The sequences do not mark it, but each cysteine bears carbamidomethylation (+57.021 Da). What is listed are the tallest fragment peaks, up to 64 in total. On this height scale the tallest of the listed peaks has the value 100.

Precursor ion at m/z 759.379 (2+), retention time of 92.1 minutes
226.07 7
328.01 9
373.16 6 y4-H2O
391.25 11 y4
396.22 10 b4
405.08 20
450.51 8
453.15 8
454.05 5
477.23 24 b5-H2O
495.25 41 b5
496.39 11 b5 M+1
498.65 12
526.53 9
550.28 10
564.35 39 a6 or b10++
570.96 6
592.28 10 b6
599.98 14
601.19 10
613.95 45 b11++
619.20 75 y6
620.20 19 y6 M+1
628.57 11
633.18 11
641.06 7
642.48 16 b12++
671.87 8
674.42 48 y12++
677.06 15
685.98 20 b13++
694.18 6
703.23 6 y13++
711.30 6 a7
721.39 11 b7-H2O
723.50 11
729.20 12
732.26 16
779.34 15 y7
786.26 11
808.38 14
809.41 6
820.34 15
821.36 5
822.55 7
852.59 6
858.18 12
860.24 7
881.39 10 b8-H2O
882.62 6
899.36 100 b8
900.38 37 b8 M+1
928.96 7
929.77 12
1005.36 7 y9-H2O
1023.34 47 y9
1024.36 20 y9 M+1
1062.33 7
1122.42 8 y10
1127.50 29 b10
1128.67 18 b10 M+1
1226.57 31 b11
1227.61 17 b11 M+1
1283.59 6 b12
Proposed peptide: LGPKVPFCPMVGSE (firm, 99%)
Modifications: only the fixed ones | Chemical formula: C68H108N16O19S2 | Monoisotopic mass: 1516.7418 Da | Matched intensity: 69% | Backbone bonds with an ion: 11 of 13 | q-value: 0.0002 | Taxon: Schizosaccharomyces pombe | Precursor neutral mass: 1516.743 Da

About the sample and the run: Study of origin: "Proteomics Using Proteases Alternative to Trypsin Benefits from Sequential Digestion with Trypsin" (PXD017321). The sample under study is from Schizosaccharomyces pombe OY26. Sample conditions: strain: oy26; material: whole cell lysate; extract: in-gel digest with GluC. Proteins were proteolysed with Glu-C. The instrument was LTQ Orbitrap Elite, and the fragmentation method was CID. Fragment m/z values are accurate only to about 0.5.